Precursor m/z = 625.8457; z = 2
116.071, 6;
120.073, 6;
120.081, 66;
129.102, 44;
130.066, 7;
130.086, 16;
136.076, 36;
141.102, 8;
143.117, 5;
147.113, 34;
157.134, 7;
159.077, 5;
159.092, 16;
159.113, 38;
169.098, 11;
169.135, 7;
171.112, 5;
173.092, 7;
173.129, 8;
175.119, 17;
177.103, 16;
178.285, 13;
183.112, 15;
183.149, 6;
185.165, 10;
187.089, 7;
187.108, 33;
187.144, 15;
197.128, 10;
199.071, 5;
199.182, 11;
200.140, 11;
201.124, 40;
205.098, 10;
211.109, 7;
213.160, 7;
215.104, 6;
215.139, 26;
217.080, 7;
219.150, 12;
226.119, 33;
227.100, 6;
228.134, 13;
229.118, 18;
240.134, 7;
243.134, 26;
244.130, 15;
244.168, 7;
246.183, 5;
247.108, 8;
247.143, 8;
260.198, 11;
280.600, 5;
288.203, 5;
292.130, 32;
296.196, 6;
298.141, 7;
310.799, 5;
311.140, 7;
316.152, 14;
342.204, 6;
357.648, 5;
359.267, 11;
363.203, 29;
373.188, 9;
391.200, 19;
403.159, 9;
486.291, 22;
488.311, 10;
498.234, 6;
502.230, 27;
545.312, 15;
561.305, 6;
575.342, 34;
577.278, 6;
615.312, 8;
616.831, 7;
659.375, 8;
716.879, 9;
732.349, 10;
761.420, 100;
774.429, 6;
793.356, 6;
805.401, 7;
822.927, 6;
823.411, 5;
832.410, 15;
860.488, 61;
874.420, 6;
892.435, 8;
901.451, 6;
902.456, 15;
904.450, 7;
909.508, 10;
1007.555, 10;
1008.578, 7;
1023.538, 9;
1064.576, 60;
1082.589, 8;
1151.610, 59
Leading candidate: no confident match
Measured neutral mass: 1249.677 Da

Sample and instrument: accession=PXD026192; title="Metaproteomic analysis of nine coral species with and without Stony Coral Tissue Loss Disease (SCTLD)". Recorded for this sample: organism: Colpophyllia natans; material: coral nubbin (tissue with skeleton). Peptides were generated by digestion with trypsin. Which instrument? Orbitrap Fusion Lumos.